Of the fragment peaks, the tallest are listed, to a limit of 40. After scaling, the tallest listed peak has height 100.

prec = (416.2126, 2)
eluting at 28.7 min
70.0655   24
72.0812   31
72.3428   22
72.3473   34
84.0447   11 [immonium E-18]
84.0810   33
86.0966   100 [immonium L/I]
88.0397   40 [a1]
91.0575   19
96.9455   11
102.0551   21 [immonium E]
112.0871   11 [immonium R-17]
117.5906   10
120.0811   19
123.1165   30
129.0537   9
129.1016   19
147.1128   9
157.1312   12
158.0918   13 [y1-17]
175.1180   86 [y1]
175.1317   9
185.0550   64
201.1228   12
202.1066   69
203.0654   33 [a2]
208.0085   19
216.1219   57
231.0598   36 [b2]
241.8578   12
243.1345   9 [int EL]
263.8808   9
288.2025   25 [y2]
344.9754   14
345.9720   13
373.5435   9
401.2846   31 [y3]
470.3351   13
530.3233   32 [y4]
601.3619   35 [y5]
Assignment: DDAELLR - 98%
Mods: none
Formula: C34H58N10O14
Theoretical neutral mass: 830.4134 Da
Bonds covered: 5 of 6
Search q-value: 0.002
Source protein: ATP-binding protein (NITMOv2_0506, A0A0K2G8N2)
Residues: 185-191
Taxon: Nitrospira moscoviensis
Measured neutral mass: 830.411 Da

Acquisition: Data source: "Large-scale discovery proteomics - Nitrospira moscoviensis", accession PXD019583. Sample origin: Nitrospira moscoviensis. Recorded for this sample: run type: fraction series; strain: M-1; genome: NZ_CP011801.1; material: cells; medium: NOB mineral salts medium with nitrite; setting: membrane bioreactor, steady state; extract: soluble protein fraction, high pH reversed-phase fractionated; fraction: high pH fraction 1. Digestion was done with trypsin. MS instrument: Q Exactive.